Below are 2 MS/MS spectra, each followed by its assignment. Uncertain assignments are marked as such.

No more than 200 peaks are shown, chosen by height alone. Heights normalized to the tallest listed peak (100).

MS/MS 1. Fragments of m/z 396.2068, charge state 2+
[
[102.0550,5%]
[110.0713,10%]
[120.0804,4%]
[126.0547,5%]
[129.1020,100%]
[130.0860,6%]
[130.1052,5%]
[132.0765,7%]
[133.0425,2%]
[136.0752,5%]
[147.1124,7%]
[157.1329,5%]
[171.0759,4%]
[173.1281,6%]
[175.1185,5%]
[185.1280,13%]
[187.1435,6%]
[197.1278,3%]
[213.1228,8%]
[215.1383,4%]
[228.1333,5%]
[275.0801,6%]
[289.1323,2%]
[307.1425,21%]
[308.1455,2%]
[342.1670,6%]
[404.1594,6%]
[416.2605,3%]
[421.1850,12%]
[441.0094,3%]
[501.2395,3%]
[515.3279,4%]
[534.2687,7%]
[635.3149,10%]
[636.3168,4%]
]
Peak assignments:
ion	m/z
y1	147.1124
y2	307.1425
y3	421.1850
y4	534.2687
y5	635.3149
y1-NH3	130.0860
y2-H2O	289.1323
y3-NH3	404.1594
a2	129.1020
int. TI-CO	187.1435
int. TI-H2O	197.1278
int. TI	215.1383
int. IN	228.1333
int. NC[Carbamidomethyl]	275.0801
Imm-C(cam)	133.0425
a2 iso1	130.1052
y2 iso1	308.1455
y5 iso1	636.3168
Top candidate: GVTINC[Carbamidomethyl]K
Posterior probability: 0.99
Other candidates: none found

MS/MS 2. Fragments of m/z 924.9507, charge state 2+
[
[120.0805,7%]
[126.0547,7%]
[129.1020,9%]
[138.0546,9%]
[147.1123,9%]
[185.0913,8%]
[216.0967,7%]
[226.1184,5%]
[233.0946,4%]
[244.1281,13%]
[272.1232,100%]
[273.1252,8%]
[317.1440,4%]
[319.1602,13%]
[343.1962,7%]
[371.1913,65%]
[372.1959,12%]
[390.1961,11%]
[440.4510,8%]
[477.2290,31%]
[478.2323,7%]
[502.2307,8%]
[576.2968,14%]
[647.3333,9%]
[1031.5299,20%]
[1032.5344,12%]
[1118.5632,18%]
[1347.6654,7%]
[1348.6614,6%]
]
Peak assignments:
ion	m/z
y14	1347.6654
b2	272.1232
b3	371.1913
b4	502.2307
a2	244.1281
a3	343.1962
b2 iso1	273.1252
b3 iso1	372.1959
y14 iso1	1348.6614
Top candidate: [Carbamyl]-VEVMVC[Carbamidomethyl]GGSSIGALEAAR
Posterior probability: 0.40
Other candidates: none found

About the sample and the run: Peptides were generated by digestion with trypsin.